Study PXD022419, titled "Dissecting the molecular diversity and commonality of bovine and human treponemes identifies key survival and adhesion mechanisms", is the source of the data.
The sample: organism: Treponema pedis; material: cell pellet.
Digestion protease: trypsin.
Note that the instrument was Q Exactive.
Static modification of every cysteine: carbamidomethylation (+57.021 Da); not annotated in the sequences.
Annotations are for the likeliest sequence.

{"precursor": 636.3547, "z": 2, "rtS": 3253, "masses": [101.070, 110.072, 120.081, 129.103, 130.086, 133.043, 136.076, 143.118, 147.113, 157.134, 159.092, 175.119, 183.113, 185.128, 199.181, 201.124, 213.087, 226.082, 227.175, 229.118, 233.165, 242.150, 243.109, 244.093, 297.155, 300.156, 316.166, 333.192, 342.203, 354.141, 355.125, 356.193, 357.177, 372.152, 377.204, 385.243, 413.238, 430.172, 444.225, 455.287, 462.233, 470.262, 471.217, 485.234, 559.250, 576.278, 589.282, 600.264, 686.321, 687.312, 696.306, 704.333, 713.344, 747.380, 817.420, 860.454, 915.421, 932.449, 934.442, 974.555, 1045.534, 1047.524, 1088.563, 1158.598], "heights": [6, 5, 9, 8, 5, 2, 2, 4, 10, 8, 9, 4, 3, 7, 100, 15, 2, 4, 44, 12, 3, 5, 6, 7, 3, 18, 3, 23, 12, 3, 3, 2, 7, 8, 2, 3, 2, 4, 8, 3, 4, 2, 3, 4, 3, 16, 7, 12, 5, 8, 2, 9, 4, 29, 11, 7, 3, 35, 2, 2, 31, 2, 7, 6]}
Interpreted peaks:
ion	m/z
y1	147.113
y2	333.192
y3	462.233
y4	576.278
y5	704.333
y6	817.420
y7	932.449
y8	1045.534
b2	227.175
b4	455.287
y1-H2O	129.103
y1-NH3	130.086
y2-NH3	316.166
y3-H2O	444.225
y4-NH3	559.250
y5-H2O	686.321
y5-NH3	687.312
y7-NH3	915.421
a2	199.181
int(ID-CO)	201.124
int(NE-H2O)	226.082
int(ID)	229.118
int(IQ)	242.150
int(QN)	243.109
int(NE)	244.093
int(LID)	342.203
int(QNE-H2O)	354.141
int(IQN)	356.193
int(DIQ)	357.177
int(QNE)	372.152
int(NEW)	430.172
int(IDIQ)	470.262
int(DIQN)	471.217
int(IQNE)	485.234
immonium Q	101.070
immonium W	159.092
Interpretation: ILIDIQNEWK
P(correct): 99%
Modifications: none; Elemental formula: C59H94N14O17; Mass error: +2.1 ppm; Share of listed intensity explained: 73%; Bond coverage: 8 of 9; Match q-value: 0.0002